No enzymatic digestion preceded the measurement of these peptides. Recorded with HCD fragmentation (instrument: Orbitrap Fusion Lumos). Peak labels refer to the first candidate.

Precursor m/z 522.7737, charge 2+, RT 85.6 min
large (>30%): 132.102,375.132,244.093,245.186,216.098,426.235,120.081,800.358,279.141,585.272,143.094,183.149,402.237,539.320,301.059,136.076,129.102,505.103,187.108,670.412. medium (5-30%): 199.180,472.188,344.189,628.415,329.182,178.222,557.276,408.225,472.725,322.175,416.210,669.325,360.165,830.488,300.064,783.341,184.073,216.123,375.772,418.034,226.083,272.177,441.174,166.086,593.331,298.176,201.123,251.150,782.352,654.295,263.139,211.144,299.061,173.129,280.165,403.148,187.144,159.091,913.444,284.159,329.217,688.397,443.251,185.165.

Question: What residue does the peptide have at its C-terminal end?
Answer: Leucine or isoleucine, L/I.

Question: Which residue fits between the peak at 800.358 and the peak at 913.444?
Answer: The distance between the peaks is 113.086, which fits the residue mass of leucine or isoleucine (L/I), 113.084.

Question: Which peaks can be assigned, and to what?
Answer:
y1 132.102
a2 216.098
b2-H2O 226.083
b2 244.093
y2 245.186
internal PIS-H2O 280.165
internal PIS 298.176
internal ISQ 329.182
b3 375.132
internal PISQ 426.235
y4-NH3 443.251
b4 472.188
internal PISQL 539.320
a5 557.276
b5 585.272
b6-H2O 654.295
y6 670.412
b7-H2O 782.352
b7-NH3 783.341
b7 800.358
b8 913.444

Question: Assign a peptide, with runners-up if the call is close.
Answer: NEMPISQLL
Confidence in the match: confident

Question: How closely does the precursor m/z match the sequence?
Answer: Calculated m/z: 522.7733; error: +0.7 ppm.

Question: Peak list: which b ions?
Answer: b2, b3, b4, b5, b7 and b8.

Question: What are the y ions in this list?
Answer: y1, y2 and y6.